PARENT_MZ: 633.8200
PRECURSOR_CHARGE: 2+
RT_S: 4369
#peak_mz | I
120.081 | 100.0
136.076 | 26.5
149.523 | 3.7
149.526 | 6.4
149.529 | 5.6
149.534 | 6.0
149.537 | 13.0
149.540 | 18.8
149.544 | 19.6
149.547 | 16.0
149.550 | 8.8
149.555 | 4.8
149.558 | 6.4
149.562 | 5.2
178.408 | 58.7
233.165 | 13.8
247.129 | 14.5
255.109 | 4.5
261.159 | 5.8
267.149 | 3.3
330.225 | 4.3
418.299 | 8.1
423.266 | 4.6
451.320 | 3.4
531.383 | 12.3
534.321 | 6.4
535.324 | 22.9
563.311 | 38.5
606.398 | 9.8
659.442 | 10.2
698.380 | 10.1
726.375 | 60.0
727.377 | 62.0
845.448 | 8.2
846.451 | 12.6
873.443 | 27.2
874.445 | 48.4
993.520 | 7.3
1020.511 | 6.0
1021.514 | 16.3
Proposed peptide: [TMTpro]-SGNYFFLD
Chance of being right: 0.95
Other candidates: none found
Modifications: a TMTpro tag on the N-terminus
Calculated mass: 1265.6253 Da
Precursor error: +0.1 ppm
Explained intensity: 43%
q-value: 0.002
Taxon: Homo sapiens
Order not shown by the fragments: S1-N3, L7-D8
Matched peaks:
247.13,y2+
563.31,b3+
726.38,b4+
873.44,b5+
1020.51,b6+
698.38,a4+
845.45,a5+
233.17,FL-CO internal
261.16,FL internal
120.08,Imm-F
136.08,Imm-Y

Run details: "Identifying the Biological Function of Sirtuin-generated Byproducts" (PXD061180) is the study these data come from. This one is from Homo sapiens. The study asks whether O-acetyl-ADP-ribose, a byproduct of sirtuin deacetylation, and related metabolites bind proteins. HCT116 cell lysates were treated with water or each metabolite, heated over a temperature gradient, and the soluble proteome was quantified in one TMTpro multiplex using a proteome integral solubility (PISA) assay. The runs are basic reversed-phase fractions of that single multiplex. The sample: strain: HCT116; material: cell lysate; extract: soluble fraction after 48-58 °C heat gradient; multiplexed treatments: water control, O-acetyl-ADP-ribose, ADP-ribose, nicotinamide, NAD, AMP (1 mM each). Digestion was done with trypsin. Which instrument and fragmentation? Orbitrap Fusion Lumos and HCD.